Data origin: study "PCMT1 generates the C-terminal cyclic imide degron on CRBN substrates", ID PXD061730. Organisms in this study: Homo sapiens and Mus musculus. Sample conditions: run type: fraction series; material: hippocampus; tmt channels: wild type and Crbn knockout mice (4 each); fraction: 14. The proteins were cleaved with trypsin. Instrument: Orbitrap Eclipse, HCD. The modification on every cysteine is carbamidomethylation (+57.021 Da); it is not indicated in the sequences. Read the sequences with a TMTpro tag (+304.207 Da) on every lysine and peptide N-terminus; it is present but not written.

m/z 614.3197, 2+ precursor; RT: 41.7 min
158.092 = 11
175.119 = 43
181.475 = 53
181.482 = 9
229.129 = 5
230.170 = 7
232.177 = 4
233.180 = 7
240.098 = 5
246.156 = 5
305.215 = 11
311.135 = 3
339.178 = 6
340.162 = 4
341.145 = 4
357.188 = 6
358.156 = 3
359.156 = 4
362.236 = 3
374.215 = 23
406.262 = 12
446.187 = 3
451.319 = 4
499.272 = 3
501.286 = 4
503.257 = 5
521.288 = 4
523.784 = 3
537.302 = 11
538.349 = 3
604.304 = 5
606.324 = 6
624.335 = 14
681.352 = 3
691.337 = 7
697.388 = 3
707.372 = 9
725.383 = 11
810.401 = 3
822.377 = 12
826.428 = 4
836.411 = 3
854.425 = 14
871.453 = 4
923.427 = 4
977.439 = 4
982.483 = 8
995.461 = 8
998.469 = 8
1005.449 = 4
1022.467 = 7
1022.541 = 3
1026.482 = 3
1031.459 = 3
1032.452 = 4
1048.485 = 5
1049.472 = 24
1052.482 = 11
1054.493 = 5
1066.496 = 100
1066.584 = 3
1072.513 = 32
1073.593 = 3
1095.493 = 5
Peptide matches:
  TMSTEQAR (99%)
Calculated mass: 1226.6250 Da | Bonds covered: 7 of 7 | Stretches of unproven order: none
Ion assignments:
158.092 y1-NH3
175.119 y1
229.129 y2-NH3
246.156 y2
305.215 whole tag
341.145 internal TEQ-H2O
357.188 y3-NH3
359.156 internal TEQ
374.215 y3
406.262 b1
446.187 internal STEQ
503.257 y4
537.302 b2
604.304 y5
606.324 b3-H2O
624.335 b3
691.337 y6
697.388 a4
707.372 b4-H2O
725.383 b4
822.377 y7
826.428 a5
836.411 b5-H2O
854.425 b5
982.483 b6